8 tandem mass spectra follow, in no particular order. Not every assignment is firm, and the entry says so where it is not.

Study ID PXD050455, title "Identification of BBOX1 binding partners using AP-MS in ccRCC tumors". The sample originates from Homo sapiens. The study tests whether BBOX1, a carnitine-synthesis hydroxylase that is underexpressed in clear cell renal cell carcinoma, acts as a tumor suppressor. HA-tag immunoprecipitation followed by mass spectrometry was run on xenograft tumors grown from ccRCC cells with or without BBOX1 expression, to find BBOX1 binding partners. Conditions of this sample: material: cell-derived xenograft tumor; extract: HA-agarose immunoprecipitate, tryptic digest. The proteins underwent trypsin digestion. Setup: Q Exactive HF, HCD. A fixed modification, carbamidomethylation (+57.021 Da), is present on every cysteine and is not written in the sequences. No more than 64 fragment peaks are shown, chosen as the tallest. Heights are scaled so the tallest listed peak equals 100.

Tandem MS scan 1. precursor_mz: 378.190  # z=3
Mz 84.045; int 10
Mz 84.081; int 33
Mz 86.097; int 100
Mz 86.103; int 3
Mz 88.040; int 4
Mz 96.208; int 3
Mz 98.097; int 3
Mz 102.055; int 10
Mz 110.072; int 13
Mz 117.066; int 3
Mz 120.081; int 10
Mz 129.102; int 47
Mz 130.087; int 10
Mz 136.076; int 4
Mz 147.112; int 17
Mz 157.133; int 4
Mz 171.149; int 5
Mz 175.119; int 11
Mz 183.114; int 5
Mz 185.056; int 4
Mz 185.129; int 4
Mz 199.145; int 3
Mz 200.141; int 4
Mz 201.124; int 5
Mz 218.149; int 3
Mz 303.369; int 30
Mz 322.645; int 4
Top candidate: not identified
Observed mass: 1131.548 Da

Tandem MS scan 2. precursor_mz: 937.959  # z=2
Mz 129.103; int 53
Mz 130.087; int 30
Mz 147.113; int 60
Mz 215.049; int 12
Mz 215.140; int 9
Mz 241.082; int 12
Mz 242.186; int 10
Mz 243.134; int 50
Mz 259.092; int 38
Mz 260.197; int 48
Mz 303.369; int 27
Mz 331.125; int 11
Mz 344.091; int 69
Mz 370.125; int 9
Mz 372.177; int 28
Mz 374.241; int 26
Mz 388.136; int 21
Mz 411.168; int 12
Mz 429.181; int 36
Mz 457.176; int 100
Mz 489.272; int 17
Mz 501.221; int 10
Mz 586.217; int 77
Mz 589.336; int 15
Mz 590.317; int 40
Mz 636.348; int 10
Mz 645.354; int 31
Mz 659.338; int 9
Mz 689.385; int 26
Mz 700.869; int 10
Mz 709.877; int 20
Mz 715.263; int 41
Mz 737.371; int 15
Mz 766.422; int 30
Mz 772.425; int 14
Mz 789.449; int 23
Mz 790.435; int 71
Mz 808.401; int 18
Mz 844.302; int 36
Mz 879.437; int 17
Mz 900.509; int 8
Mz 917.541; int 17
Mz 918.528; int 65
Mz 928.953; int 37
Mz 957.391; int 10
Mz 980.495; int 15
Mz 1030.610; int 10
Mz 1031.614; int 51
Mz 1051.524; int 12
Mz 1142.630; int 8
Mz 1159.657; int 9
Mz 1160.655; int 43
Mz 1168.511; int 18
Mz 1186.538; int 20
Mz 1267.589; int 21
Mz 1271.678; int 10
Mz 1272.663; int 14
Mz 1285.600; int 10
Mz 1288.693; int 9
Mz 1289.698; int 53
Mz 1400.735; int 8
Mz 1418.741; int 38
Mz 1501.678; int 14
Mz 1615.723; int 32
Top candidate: CLKYATM(ox)AFGVQDNLK
Estimated probability: 65%
Other contenders: another sequence or form, probability 35%
Observed mass: 1873.903 Da
Interpreted peaks:
Mz 129.103; int 53; annotation y1-18
Mz 130.087; int 30; annotation y1-17
Mz 147.113; int 60; annotation y1
Mz 215.049; int 12; annotation n/a
Mz 215.140; int 9; annotation n/a
Mz 241.082; int 12; annotation n/a
Mz 242.186; int 10; annotation y2-18
Mz 243.134; int 50; annotation n/a
Mz 259.092; int 38; annotation n/a
Mz 260.197; int 48; annotation y2
Mz 303.369; int 27; annotation n/a
Mz 331.125; int 11; annotation n/a
Mz 344.091; int 69; annotation n/a
Mz 370.125; int 9; annotation n/a
Mz 372.177; int 28; annotation n/a
Mz 374.241; int 26; annotation y3
Mz 388.136; int 21; annotation n/a
Mz 411.168; int 12; annotation n/a
Mz 429.181; int 36; annotation n/a
Mz 457.176; int 100; annotation n/a
Mz 489.272; int 17; annotation y4
Mz 501.221; int 10; annotation n/a
Mz 586.217; int 77; annotation n/a
Mz 589.336; int 15; annotation n/a
Mz 590.317; int 40; annotation n/a
Mz 636.348; int 10; annotation n/a
Mz 645.354; int 31; annotation n/a
Mz 659.338; int 9; annotation n/a
Mz 689.385; int 26; annotation n/a
Mz 700.869; int 10; annotation n/a
Mz 709.877; int 20; annotation n/a
Mz 715.263; int 41; annotation n/a
Mz 737.371; int 15; annotation b6
Mz 766.422; int 30; annotation n/a
Mz 772.425; int 14; annotation n/a
Mz 789.449; int 23; annotation n/a
Mz 790.435; int 71; annotation n/a
Mz 808.401; int 18; annotation n/a
Mz 844.302; int 36; annotation n/a
Mz 879.437; int 17; annotation n/a
Mz 900.509; int 8; annotation n/a
Mz 917.541; int 17; annotation n/a
Mz 918.528; int 65; annotation n/a
Mz 928.953; int 37; annotation precursor-18^2+
Mz 957.391; int 10; annotation n/a
Mz 980.495; int 15; annotation n/a
Mz 1030.610; int 10; annotation n/a
Mz 1031.614; int 51; annotation n/a
Mz 1051.524; int 12; annotation n/a
Mz 1142.630; int 8; annotation n/a
Mz 1159.657; int 9; annotation n/a
Mz 1160.655; int 43; annotation n/a
Mz 1168.511; int 18; annotation n/a
Mz 1186.538; int 20; annotation n/a
Mz 1267.589; int 21; annotation n/a
Mz 1271.678; int 10; annotation n/a
Mz 1272.663; int 14; annotation n/a
Mz 1285.600; int 10; annotation n/a
Mz 1288.693; int 9; annotation n/a
Mz 1289.698; int 53; annotation n/a
Mz 1400.735; int 8; annotation n/a
Mz 1418.741; int 38; annotation n/a
Mz 1501.678; int 14; annotation b13
Mz 1615.723; int 32; annotation b14

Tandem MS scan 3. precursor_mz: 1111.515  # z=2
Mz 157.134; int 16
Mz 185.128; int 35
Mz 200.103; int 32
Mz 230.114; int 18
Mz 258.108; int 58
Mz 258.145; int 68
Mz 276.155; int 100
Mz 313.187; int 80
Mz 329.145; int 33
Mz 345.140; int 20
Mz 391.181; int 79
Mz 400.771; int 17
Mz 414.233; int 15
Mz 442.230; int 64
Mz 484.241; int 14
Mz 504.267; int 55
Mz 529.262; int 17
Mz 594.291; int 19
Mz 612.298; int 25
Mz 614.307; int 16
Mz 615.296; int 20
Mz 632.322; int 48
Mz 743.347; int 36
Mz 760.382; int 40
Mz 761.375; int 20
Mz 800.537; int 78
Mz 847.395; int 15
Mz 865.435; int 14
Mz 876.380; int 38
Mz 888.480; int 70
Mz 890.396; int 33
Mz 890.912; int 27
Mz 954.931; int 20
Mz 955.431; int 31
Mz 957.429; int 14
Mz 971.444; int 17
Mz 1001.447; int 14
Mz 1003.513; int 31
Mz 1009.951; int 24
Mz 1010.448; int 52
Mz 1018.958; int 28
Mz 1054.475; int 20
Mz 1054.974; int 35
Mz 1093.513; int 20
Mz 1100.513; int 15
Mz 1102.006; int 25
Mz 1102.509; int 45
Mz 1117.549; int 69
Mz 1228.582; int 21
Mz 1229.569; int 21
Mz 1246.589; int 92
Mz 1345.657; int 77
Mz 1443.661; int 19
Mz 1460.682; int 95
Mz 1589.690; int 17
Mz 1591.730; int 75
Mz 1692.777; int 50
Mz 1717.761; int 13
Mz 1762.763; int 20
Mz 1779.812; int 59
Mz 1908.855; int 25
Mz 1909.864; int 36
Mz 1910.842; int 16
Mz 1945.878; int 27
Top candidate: LAQESTMDTENDKQQLNEK
Estimated probability: 90%
Chemical formula: C89H148N26O38S; Explained intensity: 37%; Cleavages seen: 7 of 18; Observed mass: 2221.015 Da
Interpreted peaks:
Mz 157.134; int 16; annotation a2
Mz 185.128; int 35; annotation b2
Mz 200.103; int 32; annotation n/a
Mz 230.114; int 18; annotation n/a
Mz 258.108; int 58; annotation n/a
Mz 258.145; int 68; annotation y2-18
Mz 276.155; int 100; annotation y2
Mz 313.187; int 80; annotation b3
Mz 329.145; int 33; annotation int(AQE)
Mz 345.140; int 20; annotation int(QES)
Mz 391.181; int 79; annotation n/a
Mz 400.771; int 17; annotation n/a
Mz 414.233; int 15; annotation a4
Mz 442.230; int 64; annotation b4
Mz 484.241; int 14; annotation n/a
Mz 504.267; int 55; annotation n/a
Mz 529.262; int 17; annotation b5
Mz 594.291; int 19; annotation n/a
Mz 612.298; int 25; annotation b6-18
Mz 614.307; int 16; annotation y5-17
Mz 615.296; int 20; annotation n/a
Mz 632.322; int 48; annotation n/a
Mz 743.347; int 36; annotation b7-18
Mz 760.382; int 40; annotation n/a
Mz 761.375; int 20; annotation n/a
Mz 800.537; int 78; annotation n/a
Mz 847.395; int 15; annotation y14^2+
Mz 865.435; int 14; annotation n/a
Mz 876.380; int 38; annotation b8
Mz 888.480; int 70; annotation n/a
Mz 890.396; int 33; annotation n/a
Mz 890.912; int 27; annotation y15^2+
Mz 954.931; int 20; annotation n/a
Mz 955.431; int 31; annotation y16^2+
Mz 957.429; int 14; annotation n/a
Mz 971.444; int 17; annotation n/a
Mz 1001.447; int 14; annotation n/a
Mz 1003.513; int 31; annotation n/a
Mz 1009.951; int 24; annotation n/a
Mz 1010.448; int 52; annotation y17-18^2+
Mz 1018.958; int 28; annotation n/a
Mz 1054.475; int 20; annotation n/a
Mz 1054.974; int 35; annotation y18^2+
Mz 1093.513; int 20; annotation n/a
Mz 1100.513; int 15; annotation n/a
Mz 1102.006; int 25; annotation n/a
Mz 1102.509; int 45; annotation precursor-18^2+
Mz 1117.549; int 69; annotation n/a
Mz 1228.582; int 21; annotation y10-17
Mz 1229.569; int 21; annotation n/a
Mz 1246.589; int 92; annotation n/a
Mz 1345.657; int 77; annotation n/a
Mz 1443.661; int 19; annotation y12-18
Mz 1460.682; int 95; annotation n/a
Mz 1589.690; int 17; annotation n/a
Mz 1591.730; int 75; annotation n/a
Mz 1692.777; int 50; annotation n/a
Mz 1717.761; int 13; annotation n/a
Mz 1762.763; int 20; annotation y15-18
Mz 1779.812; int 59; annotation n/a
Mz 1908.855; int 25; annotation n/a
Mz 1909.864; int 36; annotation y16
Mz 1910.842; int 16; annotation n/a
Mz 1945.878; int 27; annotation n/a

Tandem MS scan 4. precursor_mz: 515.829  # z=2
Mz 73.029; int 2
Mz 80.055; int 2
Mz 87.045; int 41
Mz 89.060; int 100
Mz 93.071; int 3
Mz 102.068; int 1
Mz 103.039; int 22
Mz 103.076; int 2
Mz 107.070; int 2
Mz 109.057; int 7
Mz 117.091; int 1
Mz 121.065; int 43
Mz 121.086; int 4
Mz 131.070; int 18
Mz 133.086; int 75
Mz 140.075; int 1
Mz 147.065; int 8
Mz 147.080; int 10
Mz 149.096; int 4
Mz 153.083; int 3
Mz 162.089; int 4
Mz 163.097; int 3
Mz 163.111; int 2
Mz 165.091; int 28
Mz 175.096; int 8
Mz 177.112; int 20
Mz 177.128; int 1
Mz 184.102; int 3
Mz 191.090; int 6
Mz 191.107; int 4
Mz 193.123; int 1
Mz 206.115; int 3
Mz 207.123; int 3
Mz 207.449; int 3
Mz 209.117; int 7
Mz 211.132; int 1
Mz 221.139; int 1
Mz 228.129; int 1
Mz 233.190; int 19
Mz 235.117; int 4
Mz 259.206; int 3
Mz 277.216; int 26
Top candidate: unassigned
Observed mass: 1029.643 Da

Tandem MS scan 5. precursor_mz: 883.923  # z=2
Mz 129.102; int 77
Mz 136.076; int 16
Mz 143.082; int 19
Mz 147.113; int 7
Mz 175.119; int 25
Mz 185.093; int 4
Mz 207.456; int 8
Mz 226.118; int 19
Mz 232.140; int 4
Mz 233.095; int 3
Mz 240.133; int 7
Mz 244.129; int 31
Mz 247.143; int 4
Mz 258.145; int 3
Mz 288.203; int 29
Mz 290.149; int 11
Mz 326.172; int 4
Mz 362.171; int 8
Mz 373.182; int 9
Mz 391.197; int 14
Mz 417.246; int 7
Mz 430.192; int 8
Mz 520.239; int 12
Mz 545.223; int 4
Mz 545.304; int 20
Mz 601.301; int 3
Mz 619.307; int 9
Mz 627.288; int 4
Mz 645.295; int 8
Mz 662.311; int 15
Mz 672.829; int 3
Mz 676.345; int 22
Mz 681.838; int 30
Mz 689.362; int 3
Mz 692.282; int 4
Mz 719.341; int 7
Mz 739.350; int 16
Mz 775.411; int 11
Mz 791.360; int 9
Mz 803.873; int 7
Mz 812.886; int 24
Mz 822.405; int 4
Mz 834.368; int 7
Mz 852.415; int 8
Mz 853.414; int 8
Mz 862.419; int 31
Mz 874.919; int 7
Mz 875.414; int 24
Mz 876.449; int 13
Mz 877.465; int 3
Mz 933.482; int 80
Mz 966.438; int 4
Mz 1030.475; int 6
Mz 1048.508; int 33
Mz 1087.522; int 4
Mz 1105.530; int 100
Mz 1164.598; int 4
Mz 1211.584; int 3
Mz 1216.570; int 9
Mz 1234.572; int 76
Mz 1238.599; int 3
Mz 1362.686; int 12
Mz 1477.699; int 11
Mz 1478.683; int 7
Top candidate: no confident match
Observed mass: 1765.831 Da

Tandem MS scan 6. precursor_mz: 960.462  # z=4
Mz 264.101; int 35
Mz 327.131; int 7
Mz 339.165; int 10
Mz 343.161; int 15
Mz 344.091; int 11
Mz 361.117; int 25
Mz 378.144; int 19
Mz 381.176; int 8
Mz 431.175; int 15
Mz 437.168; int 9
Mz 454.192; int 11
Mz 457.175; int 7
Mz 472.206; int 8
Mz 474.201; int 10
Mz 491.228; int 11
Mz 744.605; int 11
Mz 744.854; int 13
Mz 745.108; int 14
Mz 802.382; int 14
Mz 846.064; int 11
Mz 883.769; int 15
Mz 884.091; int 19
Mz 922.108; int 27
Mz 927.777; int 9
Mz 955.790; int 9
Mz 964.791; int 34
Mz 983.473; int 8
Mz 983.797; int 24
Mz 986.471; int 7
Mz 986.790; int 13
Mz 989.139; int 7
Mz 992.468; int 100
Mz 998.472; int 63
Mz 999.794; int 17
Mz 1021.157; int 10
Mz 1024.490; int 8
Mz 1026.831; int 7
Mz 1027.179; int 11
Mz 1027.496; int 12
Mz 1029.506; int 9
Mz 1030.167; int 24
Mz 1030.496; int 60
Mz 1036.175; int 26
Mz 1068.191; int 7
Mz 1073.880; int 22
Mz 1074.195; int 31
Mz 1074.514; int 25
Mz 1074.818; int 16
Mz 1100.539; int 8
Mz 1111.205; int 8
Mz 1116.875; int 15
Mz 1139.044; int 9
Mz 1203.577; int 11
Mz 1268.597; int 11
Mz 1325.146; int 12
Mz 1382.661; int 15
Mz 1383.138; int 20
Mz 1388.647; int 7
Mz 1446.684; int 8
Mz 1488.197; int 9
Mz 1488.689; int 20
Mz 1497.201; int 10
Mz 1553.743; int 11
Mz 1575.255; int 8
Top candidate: SIDDLEEKVAHAKEENLSMHQMLDQTLLELNNM
Estimated probability: 90%
Chemical formula: C161H264N44O58S3; Explained intensity: 42%; Cleavages seen: 14 of 32; Observed mass: 3837.819 Da
Interpreted peaks:
Mz 264.101; int 35; annotation y2
Mz 327.131; int 7; annotation n/a
Mz 339.165; int 10; annotation n/a
Mz 343.161; int 15; annotation n/a
Mz 344.091; int 11; annotation n/a
Mz 361.117; int 25; annotation y3-17
Mz 378.144; int 19; annotation y3
Mz 381.176; int 8; annotation n/a
Mz 431.175; int 15; annotation b4
Mz 437.168; int 9; annotation n/a
Mz 454.192; int 11; annotation n/a
Mz 457.175; int 7; annotation n/a
Mz 472.206; int 8; annotation n/a
Mz 474.201; int 10; annotation y4-17
Mz 491.228; int 11; annotation y4
Mz 744.605; int 11; annotation n/a
Mz 744.854; int 13; annotation n/a
Mz 745.108; int 14; annotation n/a
Mz 802.382; int 14; annotation b21^3+
Mz 846.064; int 11; annotation b22^3+
Mz 883.769; int 15; annotation b23^3+
Mz 884.091; int 19; annotation n/a
Mz 922.108; int 27; annotation b24^3+
Mz 927.777; int 9; annotation n/a
Mz 955.790; int 9; annotation n/a
Mz 964.791; int 34; annotation b25^3+
Mz 983.473; int 8; annotation n/a
Mz 983.797; int 24; annotation n/a
Mz 986.471; int 7; annotation n/a
Mz 986.790; int 13; annotation n/a
Mz 989.139; int 7; annotation n/a
Mz 992.468; int 100; annotation n/a
Mz 998.472; int 63; annotation b26^3+
Mz 999.794; int 17; annotation n/a
Mz 1021.157; int 10; annotation n/a
Mz 1024.490; int 8; annotation n/a
Mz 1026.831; int 7; annotation n/a
Mz 1027.179; int 11; annotation n/a
Mz 1027.496; int 12; annotation n/a
Mz 1029.506; int 9; annotation b9
Mz 1030.167; int 24; annotation n/a
Mz 1030.496; int 60; annotation n/a
Mz 1036.175; int 26; annotation b27^3+
Mz 1068.191; int 7; annotation n/a
Mz 1073.880; int 22; annotation n/a
Mz 1074.195; int 31; annotation n/a
Mz 1074.514; int 25; annotation n/a
Mz 1074.818; int 16; annotation n/a
Mz 1100.539; int 8; annotation b10
Mz 1111.205; int 8; annotation n/a
Mz 1116.875; int 15; annotation b29^3+
Mz 1139.044; int 9; annotation b20^2+
Mz 1203.577; int 11; annotation n/a
Mz 1268.597; int 11; annotation b22^2+
Mz 1325.146; int 12; annotation b23^2+
Mz 1382.661; int 15; annotation b24^2+
Mz 1383.138; int 20; annotation n/a
Mz 1388.647; int 7; annotation n/a
Mz 1446.684; int 8; annotation b25^2+
Mz 1488.197; int 9; annotation b26-18^2+
Mz 1488.689; int 20; annotation b26-17^2+
Mz 1497.201; int 10; annotation b26^2+
Mz 1553.743; int 11; annotation b27^2+
Mz 1575.255; int 8; annotation y27-17^2+

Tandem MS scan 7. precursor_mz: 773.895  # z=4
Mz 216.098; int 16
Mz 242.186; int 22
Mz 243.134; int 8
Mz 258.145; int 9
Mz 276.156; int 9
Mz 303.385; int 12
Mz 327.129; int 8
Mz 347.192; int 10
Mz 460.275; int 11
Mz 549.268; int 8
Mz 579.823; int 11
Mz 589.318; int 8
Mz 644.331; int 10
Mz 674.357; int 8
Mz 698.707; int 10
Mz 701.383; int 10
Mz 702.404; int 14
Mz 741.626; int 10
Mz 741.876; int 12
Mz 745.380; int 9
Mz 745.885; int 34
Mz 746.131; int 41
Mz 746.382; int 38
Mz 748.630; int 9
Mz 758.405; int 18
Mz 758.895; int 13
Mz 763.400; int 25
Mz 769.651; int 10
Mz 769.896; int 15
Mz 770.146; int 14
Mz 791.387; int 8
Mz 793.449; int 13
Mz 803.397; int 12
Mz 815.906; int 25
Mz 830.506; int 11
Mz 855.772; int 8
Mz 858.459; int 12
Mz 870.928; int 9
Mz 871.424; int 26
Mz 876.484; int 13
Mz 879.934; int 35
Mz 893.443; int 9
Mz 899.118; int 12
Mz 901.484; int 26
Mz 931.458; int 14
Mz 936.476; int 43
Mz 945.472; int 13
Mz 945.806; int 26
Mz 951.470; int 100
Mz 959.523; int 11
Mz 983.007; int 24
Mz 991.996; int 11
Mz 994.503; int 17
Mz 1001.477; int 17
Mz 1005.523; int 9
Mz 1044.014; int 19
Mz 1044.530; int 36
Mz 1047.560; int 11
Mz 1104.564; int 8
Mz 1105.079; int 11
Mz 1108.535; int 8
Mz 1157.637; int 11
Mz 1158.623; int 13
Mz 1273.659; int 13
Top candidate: no peptide assigned
Observed mass: 3091.551 Da

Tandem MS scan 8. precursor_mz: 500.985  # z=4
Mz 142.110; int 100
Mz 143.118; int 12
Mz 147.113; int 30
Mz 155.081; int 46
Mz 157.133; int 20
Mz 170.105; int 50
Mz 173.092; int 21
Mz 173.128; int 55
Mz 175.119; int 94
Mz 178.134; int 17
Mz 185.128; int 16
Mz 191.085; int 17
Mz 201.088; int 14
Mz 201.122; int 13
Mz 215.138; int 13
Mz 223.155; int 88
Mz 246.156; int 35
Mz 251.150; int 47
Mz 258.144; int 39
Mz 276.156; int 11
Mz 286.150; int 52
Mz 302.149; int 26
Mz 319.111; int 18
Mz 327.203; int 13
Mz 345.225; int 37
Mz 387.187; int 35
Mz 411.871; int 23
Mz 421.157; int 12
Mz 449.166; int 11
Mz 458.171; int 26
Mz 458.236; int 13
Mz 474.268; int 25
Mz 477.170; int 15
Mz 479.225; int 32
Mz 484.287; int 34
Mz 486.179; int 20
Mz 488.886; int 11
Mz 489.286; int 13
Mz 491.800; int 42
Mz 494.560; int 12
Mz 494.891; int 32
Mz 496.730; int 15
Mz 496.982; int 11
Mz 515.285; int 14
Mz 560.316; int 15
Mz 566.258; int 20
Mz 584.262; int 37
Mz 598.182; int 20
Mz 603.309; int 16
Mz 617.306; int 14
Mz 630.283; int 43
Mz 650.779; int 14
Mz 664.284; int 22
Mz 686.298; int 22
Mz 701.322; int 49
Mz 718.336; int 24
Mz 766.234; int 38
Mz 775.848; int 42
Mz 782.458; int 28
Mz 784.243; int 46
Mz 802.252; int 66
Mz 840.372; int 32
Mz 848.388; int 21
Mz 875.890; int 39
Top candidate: no reliable match
Observed mass: 1999.911 Da